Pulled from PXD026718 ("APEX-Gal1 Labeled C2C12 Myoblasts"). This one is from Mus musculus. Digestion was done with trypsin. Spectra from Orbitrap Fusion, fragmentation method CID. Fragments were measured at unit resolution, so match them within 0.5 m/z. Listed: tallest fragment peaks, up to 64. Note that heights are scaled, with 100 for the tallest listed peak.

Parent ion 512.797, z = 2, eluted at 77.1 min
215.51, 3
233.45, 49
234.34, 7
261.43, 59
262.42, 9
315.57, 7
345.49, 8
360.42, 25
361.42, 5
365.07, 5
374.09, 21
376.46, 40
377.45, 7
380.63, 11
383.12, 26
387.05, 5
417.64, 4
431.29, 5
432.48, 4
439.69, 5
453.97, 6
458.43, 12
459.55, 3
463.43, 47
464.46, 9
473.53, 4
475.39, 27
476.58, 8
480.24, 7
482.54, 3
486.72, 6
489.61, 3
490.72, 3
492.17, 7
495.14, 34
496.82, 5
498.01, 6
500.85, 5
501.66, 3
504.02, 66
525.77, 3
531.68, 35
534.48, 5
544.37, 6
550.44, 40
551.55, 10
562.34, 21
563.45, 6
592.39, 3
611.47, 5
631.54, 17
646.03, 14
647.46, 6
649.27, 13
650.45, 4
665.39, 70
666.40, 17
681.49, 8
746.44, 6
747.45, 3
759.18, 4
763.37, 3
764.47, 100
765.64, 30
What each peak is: 376.46 = y1 +K[+229.1629], 463.43 = y2 +S, 550.44 = y3 +S, 665.39 = y4 +D, 764.47 = y5 +V, 383.12 = y5²⁺, 261.43 = b2 +FI, 360.42 = b3 +V, 475.39 = b4 +D, 562.34 = b5 +S, 649.27 = b6 +S, 647.46 = y4-H2O, 746.44 = y5-H2O, 544.37 = b5-H2O, 631.54 = b6-H2O, 233.45 = a2, 504.02 = precursor-H2O²⁺, 361.42 = b3 M+1, 377.45 = y1 M+1, 464.46 = y2 M+1, 476.58 = b4 M+1, 551.55 = y3 M+1, 563.45 = b5 M+1, 650.45 = b6 M+1, 666.40 = y4 M+1, 765.64 = y5 M+1
Rank 1: FIVDSSK[+229.1629] - 0.99
Modifications: a TMT 6/10/11-plex tag on K7
Calculated monoisotopic mass: 1023.5804 Da
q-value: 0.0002
Protein's organism: Mus musculus